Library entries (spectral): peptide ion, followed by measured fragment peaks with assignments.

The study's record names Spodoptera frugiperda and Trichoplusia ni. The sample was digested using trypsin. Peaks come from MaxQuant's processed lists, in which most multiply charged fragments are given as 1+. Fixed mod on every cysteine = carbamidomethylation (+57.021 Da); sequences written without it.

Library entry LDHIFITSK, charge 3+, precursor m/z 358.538
<peaks>
• 110.071 → 478 (immonium H)
• 120.081 → 592 (immonium F)
• 129.102 → 804 (y1-H2O)
• 130.086 → 637 (y1-NH3)
• 143.118 → 64
• 147.113 → 999 (y1)
• 156.077 → 71
• 157.097 → 71
• 167.154 → 54
• 173.128 → 351
• 175.119 → 184
• 181.133 → 193
• 183.055 → 129
• 185.165 → 74
• 199.180 → 92
• 201.123 → 137 (a2)
• 216.134 → 107 (y2-H2O)
• 217.134 → 54
• 219.149 → 49
• 225.098 → 104 (internal DH-CO)
• 233.164 → 73 (internal IF-CO)
• 234.145 → 307 (y2)
• 235.082 → 68
• 236.066 → 77
• 246.155 → 60
• 253.093 → 582 (internal DH)
• 260.196 → 157
• 261.159 → 96 (internal IF)
• 272.171 → 58
• 288.203 → 73
• 290.087 → 55
• 304.103 → 48
• 307.114 → 106
• 332.098 → 306
• 335.191 → 432 (y3)
• 347.228 → 440
• 348.166 → 118 (b3-H2O)
• 366.177 → 625 (b3)
• 369.224 → 52
• 437.156 → 85
• 448.277 → 95 (y4)
• 451.171 → 57
• 451.264 → 67 (a4)
• 454.182 → 174
• 460.312 → 164
• 479.164 → 297
• 479.258 → 112 (b4)
• 490.223 → 123
• 494.234 → 70
• 508.230 → 236
• 513.245 → 133 (internal DHIF)
• 516.292 → 198
• 536.224 → 70
• 541.311 → 52
• 550.241 → 129
• 553.249 → 123
• 578.234 → 122
• 595.343 → 106 (y5)
• 598.333 → 167 (a5)
• 603.304 → 83
• 619.318 → 140
• 626.329 → 101 (b5)
• 708.426 → 93 (y6)
• 716.371 → 132
</peaks>
P(correct): 99%

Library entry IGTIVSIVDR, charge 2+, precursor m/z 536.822
<peaks>
• 110.072 → 54
• 112.087 → 19 (immonium R-NH3)
• 113.071 → 21
• 116.071 → 19
• 120.081 → 199
• 129.102 → 19
• 136.076 → 19
• 141.138 → 15
• 143.118 → 51 (a2)
• 147.113 → 17
• 158.092 → 44 (y1-NH3)
• 159.076 → 58 (internal GT)
• 169.133 → 135
• 171.113 → 198 (b2)
• 173.128 → 32 (internal SI-CO)
• 175.119 → 527 (y1)
• 185.165 → 74 (internal IV-CO)
• 187.109 → 22 (internal VS)
• 187.144 → 261 (internal TI-CO)
• 197.128 → 75 (internal TI-H2O)
• 199.180 → 18
• 201.123 → 54 (internal SI)
• 209.139 → 16
• 213.160 → 53 (internal IV)
• 215.139 → 89 (internal TI)
• 217.098 → 19
• 226.155 → 186
• 227.138 → 34
• 228.134 → 40
• 237.135 → 32
• 244.165 → 29 (a3)
• 254.150 → 429 (b3-H2O)
• 272.160 → 263 (b3)
• 273.119 → 77 (y2-NH3)
• 282.181 → 65 (internal IVS-H2O)
• 290.146 → 49 (y2)
• 296.196 → 20
• 300.192 → 48 (internal IVS)
• 325.223 → 20
• 326.205 → 27
• 336.203 → 20
• 339.239 → 215
• 353.218 → 50
• 357.249 → 54
• 367.233 → 59 (b4-H2O)
• 371.229 → 37 (internal GTIV)
• 372.188 → 73 (y3-NH3)
• 389.214 → 101 (y3)
• 432.256 → 28
• 436.256 → 17
• 438.308 → 17
• 502.298 → 118 (y4)
• 558.333 → 29
• 572.303 → 16 (y5-NH3)
• 589.330 → 803 (y5)
• 648.331 → 27
• 670.385 → 46 (y6-H2O)
• 688.398 → 999 (y6)
• 747.397 → 35
• 801.482 → 246 (y7)
• 884.455 → 38
• 902.529 → 104 (y8)
• 941.540 → 121 (y9-H2O)
• 959.551 → 368 (y9)
</peaks>
P(correct): 99%

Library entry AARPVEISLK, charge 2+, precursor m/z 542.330
<peaks>
• 110.072 → 277
• 115.087 → 67 (a2)
• 120.081 → 56
• 129.102 → 564 (y1-H2O)
• 130.066 → 52
• 130.086 → 425 (y1-NH3)
• 131.118 → 138
• 133.043 → 340
• 136.076 → 75
• 141.102 → 58
• 146.060 → 74
• 147.113 → 599 (y1)
• 155.118 → 113
• 156.077 → 311
• 159.091 → 129
• 161.038 → 104
• 173.129 → 57
• 174.055 → 224
• 175.119 → 131
• 180.102 → 73
• 183.056 → 59
• 183.113 → 78
• 185.165 → 515
• 201.105 → 81
• 202.082 → 71
• 213.160 → 113
• 228.135 → 62
• 229.100 → 196
• 246.127 → 999
• 248.160 → 171
• 260.197 → 144 (y2)
• 267.109 → 80
• 274.122 → 156
• 299.182 → 125 (b3)
• 326.171 → 57 (internal PVE)
• 332.162 → 65
• 343.209 → 260
• 347.229 → 89 (y3)
• 358.134 → 56
• 399.162 → 92
• 404.123 → 64
• 434.242 → 82
• 521.273 → 71
• 559.192 → 143
• 572.279 → 173
• 596.352 → 55 (a6)
• 608.305 → 61
• 624.346 → 431 (b6)
• 643.316 → 353
• 672.275 → 128
• 695.335 → 130
• 709.436 → 68 (a7)
• 737.432 → 149 (b7)
• 743.313 → 107
• 785.479 → 52 (y7)
• 792.354 → 75
• 796.463 → 129 (a8)
• 806.452 → 226 (b8-H2O)
• 809.378 → 236
• 824.463 → 359 (b8)
• 853.361 → 159
• 854.347 → 105
• 909.551 → 281 (a9)
• 937.546 → 85 (b9)
</peaks>
P(correct): 99%

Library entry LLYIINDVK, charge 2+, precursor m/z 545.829
<peaks>
• 110.072 → 94
• 120.081 → 446
• 127.087 → 54
• 129.066 → 266
• 129.103 → 230 (y1-H2O)
• 130.087 → 115 (y1-NH3)
• 136.076 → 617 (immonium Y)
• 147.113 → 268 (y1)
• 155.082 → 283
• 157.134 → 112
• 158.092 → 46
• 171.149 → 52
• 175.072 → 51
• 175.119 → 289
• 183.056 → 54
• 185.129 → 65
• 186.123 → 46
• 187.144 → 46
• 197.129 → 60
• 199.181 → 999 (a2)
• 200.103 → 714
• 212.103 → 69
• 227.176 → 407 (b2)
• 228.135 → 52
• 230.077 → 90
• 233.165 → 166
• 246.182 → 246 (y2)
• 249.160 → 363
• 260.197 → 117
• 261.160 → 151
• 268.166 → 91
• 277.155 → 260
• 285.192 → 128
• 287.099 → 123
• 302.150 → 104
• 313.187 → 98
• 326.182 → 42
• 329.145 → 101 (internal NDV)
• 343.161 → 286 (internal IND)
• 347.171 → 64
• 352.161 → 42
• 361.208 → 105 (y3)
• 369.188 → 337
• 386.214 → 412
• 390.239 → 133 (b3)
• 414.236 → 46
• 415.235 → 71
• 432.261 → 52
• 442.230 → 68 (internal INDV)
• 456.243 → 98 (internal IIND)
• 458.224 → 56 (y4-NH3)
• 460.257 → 45
• 475.251 → 222 (y4)
• 500.230 → 79
• 517.255 → 447
• 588.337 → 373 (y5)
• 619.308 → 83
• 630.339 → 699
• 701.422 → 211 (y6)
• 777.407 → 908
• 864.483 → 340 (y7)
• 866.448 → 50
• 890.493 → 172
• 977.569 → 42 (y8)
</peaks>
P(correct): 99%

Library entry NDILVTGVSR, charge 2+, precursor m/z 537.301
<peaks>
• 112.087 → 21 (immonium R-NH3)
• 120.081 → 19
• 129.102 → 36
• 136.076 → 37
• 143.045 → 28
• 147.113 → 23
• 157.061 → 27
• 158.092 → 50 (y1-NH3)
• 167.045 → 33
• 175.119 → 142 (y1)
• 184.072 → 137
• 185.056 → 78
• 185.165 → 39 (internal LV-CO)
• 199.181 → 59 (internal IL-CO)
• 201.123 → 72 (internal VT)
• 202.082 → 242 (a2)
• 212.067 → 53 (b2-H2O)
• 213.051 → 49 (b2-NH3)
• 213.160 → 34 (internal LV)
• 223.108 → 36
• 227.175 → 55 (internal IL)
• 229.118 → 36 (internal DI)
• 230.077 → 844 (b2)
• 230.149 → 25
• 240.134 → 25 (internal VTG-H2O)
• 245.124 → 107 (y2-NH3)
• 258.145 → 58 (internal VTG)
• 262.151 → 52 (y2)
• 284.124 → 88
• 297.155 → 25
• 298.139 → 46
• 308.124 → 43
• 315.167 → 71 (a3)
• 325.151 → 52 (b3-H2O)
• 326.133 → 93 (b3-NH3)
• 329.218 → 34
• 342.202 → 19 (internal DIL)
• 343.161 → 642 (b3)
• 361.219 → 23 (y3)
• 371.230 → 33 (internal LVTG)
• 401.214 → 34 (y4-NH3)
• 415.194 → 34
• 418.241 → 181 (y4)
• 456.246 → 38 (b4)
• 475.263 → 25
• 501.271 → 39
• 502.263 → 57 (y5-NH3)
• 519.289 → 555 (y5)
• 565.266 → 27
• 578.256 → 53
• 600.348 → 34 (y6-H2O)
• 601.333 → 23 (y6-NH3)
• 618.357 → 727 (y6)
• 663.346 → 26
• 691.341 → 32
• 713.421 → 19
• 713.430 → 32 (y7-H2O)
• 714.420 → 28 (y7-NH3)
• 731.440 → 999 (y7)
• 820.389 → 34
• 844.525 → 245 (y8)
• 934.427 → 28
• 959.555 → 27 (y9)
• 969.537 → 59
</peaks>
P(correct): 99%